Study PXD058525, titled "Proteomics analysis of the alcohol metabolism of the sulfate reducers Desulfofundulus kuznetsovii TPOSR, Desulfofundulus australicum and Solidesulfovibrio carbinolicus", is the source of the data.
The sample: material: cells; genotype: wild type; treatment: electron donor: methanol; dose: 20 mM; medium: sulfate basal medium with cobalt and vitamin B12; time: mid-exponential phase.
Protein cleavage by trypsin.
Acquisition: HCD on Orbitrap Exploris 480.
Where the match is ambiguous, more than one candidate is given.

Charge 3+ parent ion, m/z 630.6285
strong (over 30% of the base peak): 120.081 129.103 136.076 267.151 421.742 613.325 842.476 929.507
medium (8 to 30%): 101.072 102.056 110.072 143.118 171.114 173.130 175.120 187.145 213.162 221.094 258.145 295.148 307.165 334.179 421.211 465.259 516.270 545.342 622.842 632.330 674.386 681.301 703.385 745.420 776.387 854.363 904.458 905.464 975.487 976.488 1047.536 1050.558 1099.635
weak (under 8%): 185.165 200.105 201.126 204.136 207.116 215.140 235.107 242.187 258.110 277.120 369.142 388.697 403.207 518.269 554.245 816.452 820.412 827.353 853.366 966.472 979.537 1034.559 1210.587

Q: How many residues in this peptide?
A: Length: 15 residues.

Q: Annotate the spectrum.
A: 175.120 y1 +R; 516.270 y4 +GFH; 613.325 y5 +P; 307.165 y5++; 776.387 y6 +Y; 388.697 y6++; 904.458 y7 +Q; 975.487 y8 +A; 295.148 b2 +FF; 681.301 b5 +EEQ; 267.151 a2; 101.072 immonium Q; 102.056 immonium E; 110.072 immonium H; 120.081 immonium F; 136.076 immonium Y; 905.464 y7 M+1

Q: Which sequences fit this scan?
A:
- FFEEQYAAQYPGFHR (0.99)

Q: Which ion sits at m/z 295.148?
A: m/z 295.148 is assigned as b2, that is, the first 2 residues (FF), charge 1+.